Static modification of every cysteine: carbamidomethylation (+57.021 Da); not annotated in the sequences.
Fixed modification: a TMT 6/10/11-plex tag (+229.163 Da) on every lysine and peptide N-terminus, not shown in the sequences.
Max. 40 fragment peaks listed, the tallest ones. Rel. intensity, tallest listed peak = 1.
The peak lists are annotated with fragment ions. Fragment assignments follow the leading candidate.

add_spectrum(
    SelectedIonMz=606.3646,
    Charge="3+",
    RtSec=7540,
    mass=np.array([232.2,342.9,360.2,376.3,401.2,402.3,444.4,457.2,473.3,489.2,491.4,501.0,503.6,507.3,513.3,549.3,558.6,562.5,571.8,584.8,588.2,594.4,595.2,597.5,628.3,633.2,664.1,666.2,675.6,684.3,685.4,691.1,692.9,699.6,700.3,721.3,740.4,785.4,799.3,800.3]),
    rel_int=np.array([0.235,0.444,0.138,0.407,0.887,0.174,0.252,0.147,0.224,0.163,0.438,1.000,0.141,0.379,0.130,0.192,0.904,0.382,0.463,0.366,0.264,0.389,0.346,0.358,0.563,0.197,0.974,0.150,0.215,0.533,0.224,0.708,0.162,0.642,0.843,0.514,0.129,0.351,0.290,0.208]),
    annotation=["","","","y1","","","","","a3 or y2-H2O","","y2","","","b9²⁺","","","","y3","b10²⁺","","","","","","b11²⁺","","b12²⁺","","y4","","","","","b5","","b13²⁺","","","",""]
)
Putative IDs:
1. GLTVVATAAEIADK: 99%
Calculated monoisotopic mass: 1816.0712 Da | Bonds covered: 6 of 13 | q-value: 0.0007 | Observed mass: 1816.072 Da

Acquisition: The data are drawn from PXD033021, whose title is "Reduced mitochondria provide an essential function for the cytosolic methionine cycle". The sample is from Paratrimastix pyriformis. Recorded for this sample: material: cells; tmt channels: differential centrifugation subcellular fractions (LOPIT). Proteins were digested with trypsin. MS/MS on Orbitrap Fusion, fragmentation by CID. Expect fragment mass errors of up to 0.5 m/z.